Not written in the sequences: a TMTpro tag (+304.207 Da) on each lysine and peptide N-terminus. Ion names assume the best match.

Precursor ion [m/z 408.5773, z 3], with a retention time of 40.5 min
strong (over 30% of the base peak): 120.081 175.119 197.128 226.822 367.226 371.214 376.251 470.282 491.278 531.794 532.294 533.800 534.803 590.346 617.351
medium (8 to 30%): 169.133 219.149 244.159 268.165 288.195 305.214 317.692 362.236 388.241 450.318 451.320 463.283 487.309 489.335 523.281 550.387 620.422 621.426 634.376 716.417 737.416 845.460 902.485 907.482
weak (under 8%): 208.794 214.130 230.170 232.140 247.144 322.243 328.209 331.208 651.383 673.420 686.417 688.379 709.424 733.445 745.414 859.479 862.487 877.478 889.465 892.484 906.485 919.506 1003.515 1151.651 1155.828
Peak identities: [(175.119, "y1 +R"), (388.241, "y3 +GR"), (487.309, "y4 +V"), (244.159, "y4++"), (634.376, "y5 +F"), (317.692, "y5++"), (733.445, "y6 +V"), (367.226, "y6++"), (862.487, "y7 +E"), (362.236, "b1 +G"), (491.278, "b2 +E"), (590.346, "b3 +V"), (737.416, "b4 +F"), (371.214, "y3-NH3"), (470.282, "y4-NH3"), (617.351, "y5-NH3"), (716.417, "y6-NH3"), (845.460, "y7-NH3"), (463.283, "a2"), (709.424, "a4"), (214.130, "internal GR"), (219.149, "internal VF-CO"), (247.144, "internal VF"), (120.081, "imm(F)"), (305.214, "cleaved tag")]
Assignment: GEVFVGRR, almost certain, 99%
Modified residues: only the fixed ones; Chemical formula: C48[13C]7H91N15[15N]2O14; Theoretical neutral mass: 1222.7107 Da; Error: -0.5 ppm; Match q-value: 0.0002; Protein match: Proline--tRNA ligase (proS, Q6MIW2); Location: 374-381; Observed mass: 1222.710 Da; Order not shown by the fragments: G6-R7

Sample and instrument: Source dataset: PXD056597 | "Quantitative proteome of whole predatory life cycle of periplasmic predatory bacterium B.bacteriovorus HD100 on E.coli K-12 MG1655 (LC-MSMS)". organism=Bdellovibrio bacteriovorus HD100. Recorded for this sample: strain: HD100 and K-12 MG1655; material: cell pellet; genotype: wild type; medium: Ca/HEPES buffer. Digestion of the proteins employed trypsin. Acquisition was done on Orbitrap Fusion Lumos.